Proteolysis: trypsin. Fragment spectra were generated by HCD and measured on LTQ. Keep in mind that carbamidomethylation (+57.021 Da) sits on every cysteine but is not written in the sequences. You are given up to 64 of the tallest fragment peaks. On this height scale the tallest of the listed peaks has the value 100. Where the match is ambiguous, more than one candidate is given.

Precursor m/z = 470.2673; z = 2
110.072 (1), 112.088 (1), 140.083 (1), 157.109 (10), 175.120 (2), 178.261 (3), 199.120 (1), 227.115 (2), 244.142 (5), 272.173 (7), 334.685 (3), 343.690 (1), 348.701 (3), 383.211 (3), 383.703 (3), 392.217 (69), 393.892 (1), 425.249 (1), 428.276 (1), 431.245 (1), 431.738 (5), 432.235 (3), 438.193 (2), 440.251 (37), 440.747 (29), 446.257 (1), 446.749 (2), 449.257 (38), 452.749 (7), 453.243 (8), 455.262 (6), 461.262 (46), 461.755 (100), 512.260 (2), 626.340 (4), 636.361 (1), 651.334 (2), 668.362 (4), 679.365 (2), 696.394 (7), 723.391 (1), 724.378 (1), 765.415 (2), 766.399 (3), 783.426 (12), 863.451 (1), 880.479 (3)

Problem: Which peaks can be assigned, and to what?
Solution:
175.12	y(1)
272.17	y(2)
428.28	y(3)
696.39	y(6)
348.70	y(6)^2+
783.43	y(7)
392.22	y(7)^2+
244.14	b(2)
512.26	b(5)
668.36	b(6)
334.69	b(6)^2+
765.42	b(7)
383.21	b(7)^2+
157.11	y(1)-H2O
679.37	y(6)-NH3
766.40	y(7)-NH3
383.70	y(7)-NH3^2+
227.12	b(2)-NH3
651.33	b(6)-NH3
461.26	precursor-H2O^2+
461.76	precursor-NH3^2+
112.09	imm(R-NH3)

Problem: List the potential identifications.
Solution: RSPGNRPR [0.99]

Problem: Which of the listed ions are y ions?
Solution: y1, y2, y3, y6 and y7.

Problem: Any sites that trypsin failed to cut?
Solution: Yes; the enzyme missed 1, after R1.